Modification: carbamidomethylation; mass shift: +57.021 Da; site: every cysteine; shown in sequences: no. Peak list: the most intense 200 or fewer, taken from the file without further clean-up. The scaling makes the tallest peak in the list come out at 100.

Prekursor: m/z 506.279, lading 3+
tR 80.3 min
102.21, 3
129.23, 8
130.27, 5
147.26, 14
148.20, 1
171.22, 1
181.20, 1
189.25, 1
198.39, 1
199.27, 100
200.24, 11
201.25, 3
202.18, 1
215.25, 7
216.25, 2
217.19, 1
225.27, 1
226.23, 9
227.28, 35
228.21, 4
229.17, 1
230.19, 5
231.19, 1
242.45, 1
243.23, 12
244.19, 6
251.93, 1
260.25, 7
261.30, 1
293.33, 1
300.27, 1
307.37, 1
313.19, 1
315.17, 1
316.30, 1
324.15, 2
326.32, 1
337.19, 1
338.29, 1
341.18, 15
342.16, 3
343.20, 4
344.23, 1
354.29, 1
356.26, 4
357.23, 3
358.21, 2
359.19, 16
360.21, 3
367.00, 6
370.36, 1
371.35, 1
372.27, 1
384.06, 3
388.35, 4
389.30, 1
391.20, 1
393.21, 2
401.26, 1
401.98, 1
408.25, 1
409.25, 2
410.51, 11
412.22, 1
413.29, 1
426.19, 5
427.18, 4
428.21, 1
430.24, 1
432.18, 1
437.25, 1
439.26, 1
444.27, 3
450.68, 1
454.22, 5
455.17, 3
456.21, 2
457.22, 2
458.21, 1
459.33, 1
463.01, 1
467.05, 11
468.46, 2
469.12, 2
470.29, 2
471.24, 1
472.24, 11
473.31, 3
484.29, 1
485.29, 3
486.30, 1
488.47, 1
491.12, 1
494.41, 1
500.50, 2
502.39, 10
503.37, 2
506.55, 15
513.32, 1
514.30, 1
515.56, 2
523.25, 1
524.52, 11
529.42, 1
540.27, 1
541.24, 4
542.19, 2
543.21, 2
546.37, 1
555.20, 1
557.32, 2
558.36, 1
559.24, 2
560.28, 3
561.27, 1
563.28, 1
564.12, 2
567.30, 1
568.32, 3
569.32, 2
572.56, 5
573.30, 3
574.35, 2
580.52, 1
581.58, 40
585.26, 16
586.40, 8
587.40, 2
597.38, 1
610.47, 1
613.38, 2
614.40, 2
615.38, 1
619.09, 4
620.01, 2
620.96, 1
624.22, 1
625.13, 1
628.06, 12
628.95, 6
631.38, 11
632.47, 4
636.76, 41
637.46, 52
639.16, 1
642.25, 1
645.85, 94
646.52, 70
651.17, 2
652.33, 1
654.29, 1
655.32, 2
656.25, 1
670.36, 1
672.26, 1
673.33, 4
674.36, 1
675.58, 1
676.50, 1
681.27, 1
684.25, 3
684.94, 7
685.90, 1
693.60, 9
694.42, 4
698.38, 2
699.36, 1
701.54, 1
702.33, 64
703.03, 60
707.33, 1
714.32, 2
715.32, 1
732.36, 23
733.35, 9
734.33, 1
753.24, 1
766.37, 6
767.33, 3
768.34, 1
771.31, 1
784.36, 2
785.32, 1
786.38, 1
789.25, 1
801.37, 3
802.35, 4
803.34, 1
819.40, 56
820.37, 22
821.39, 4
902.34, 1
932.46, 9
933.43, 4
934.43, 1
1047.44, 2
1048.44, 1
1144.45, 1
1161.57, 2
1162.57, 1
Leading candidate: LLENDLSTENKLK, 99%
PTMs: none | Chemical formula: C65H113N17O24 | Theoretical neutral mass: 1515.8144 Da | Observed mass: 1515.815 Da | Cleavage: one end was not made by the enzyme
Annotation: 147.26 y1; 199.27 a2; 227.28 b2; 243.23 y2-NH3; 260.25 y2; 341.18 b6-H2O^2 or b6-NH3^2; 356.26 b3; 388.35 y3; 389.30 y3 M+1; 410.51 y7^2; 467.05 y8^2; 485.29 y4-NH3; 486.30 y4-NH3 M+1; 502.39 y4; 503.37 y4 M+1; 524.52 y9^2; 568.32 b5-NH3; 569.32 b5-NH3 M+1; 581.58 y10^2; 585.26 b5; 631.38 y5; 632.47 y5 M+1; 645.85 y11^2; 693.60 y12-H2O^2; 702.33 y12^2; 732.36 y6; 733.35 y6 M+1; 819.40 y7; 820.37 y7 M+1; 932.46 y8; 933.43 y8 M+1

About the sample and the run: The protease here was trypsin. Fragment ions were generated by HCD. Fragment tolerance: 0.5 m/z.